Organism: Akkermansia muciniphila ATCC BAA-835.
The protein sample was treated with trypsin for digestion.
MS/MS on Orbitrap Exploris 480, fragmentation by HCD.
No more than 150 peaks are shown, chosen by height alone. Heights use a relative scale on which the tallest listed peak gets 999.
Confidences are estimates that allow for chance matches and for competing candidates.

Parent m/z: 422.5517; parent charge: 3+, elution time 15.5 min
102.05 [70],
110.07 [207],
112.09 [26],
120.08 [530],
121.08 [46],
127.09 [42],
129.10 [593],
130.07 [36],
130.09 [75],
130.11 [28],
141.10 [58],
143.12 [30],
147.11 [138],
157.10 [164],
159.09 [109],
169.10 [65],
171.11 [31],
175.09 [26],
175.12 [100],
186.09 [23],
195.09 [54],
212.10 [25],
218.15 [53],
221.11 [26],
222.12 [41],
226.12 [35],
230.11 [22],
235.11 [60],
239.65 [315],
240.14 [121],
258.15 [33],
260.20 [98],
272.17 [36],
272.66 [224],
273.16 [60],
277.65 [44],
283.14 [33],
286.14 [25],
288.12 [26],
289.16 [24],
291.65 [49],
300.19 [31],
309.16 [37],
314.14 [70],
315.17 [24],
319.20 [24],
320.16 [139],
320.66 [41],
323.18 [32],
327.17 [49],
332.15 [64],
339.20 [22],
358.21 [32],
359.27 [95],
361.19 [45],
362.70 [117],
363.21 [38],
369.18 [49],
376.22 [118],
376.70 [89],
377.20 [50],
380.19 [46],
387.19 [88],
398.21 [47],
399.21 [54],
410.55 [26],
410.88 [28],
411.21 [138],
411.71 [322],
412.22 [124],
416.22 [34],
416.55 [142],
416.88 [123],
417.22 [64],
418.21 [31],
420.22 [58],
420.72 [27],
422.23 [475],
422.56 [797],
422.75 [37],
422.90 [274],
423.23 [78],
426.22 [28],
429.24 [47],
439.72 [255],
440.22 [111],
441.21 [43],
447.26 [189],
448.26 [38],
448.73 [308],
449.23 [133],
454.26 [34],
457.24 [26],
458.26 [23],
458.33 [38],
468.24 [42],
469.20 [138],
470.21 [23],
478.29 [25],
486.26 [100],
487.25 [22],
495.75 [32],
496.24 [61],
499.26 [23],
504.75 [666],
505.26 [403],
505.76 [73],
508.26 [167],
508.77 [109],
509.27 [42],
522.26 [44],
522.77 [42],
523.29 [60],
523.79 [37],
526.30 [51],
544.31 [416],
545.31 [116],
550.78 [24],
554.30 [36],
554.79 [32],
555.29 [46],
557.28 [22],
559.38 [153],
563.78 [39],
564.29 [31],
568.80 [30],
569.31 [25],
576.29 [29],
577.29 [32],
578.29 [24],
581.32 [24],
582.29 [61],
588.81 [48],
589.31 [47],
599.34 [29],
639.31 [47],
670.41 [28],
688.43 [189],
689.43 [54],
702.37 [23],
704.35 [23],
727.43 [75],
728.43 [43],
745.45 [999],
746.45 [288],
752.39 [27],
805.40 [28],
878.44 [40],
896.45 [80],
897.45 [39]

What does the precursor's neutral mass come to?
The expression (m/z − 1.00728) × 3 evaluates to 1264.633 Da.

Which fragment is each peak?
y7^2	504.75
imm F	120.08
y7^2 isotope	505.26
y6^2	411.71
y3^2	239.65
parent-H2O^3	416.55
y6^2 isotope	412.22
parent-H2O^3 isotope	416.88
b2-H2O	240.14
imm W	159.09
y1	175.12
y7^2 2nd isotope	505.76
a1	102.05
parent-H2O^3 2nd isotope	417.22
y7-NH3^2	496.24
imm F isotope	121.08
y5^2	361.19
b2	258.15
y7-H2O^2	495.75
y8^2	568.80
y4-NH3	576.29
b3-H2O	426.22
y6-NH3	805.40
imm R-NH3	112.09
y3	478.29
y8^2 isotope	569.31
y5-NH3	704.35

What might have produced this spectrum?
EKWTQDFRR, 99%
Probably co-isolated: HGHHIGLSGFTPAGTAK [z=4] - y1 147.11, b2 195.09, y2 218.15, y3 319.20, b3 332.15, y4 376.22, y5 447.26, b4 469.20, y6 544.31, b5 582.29, b6 639.31, b7 752.39, b9 896.45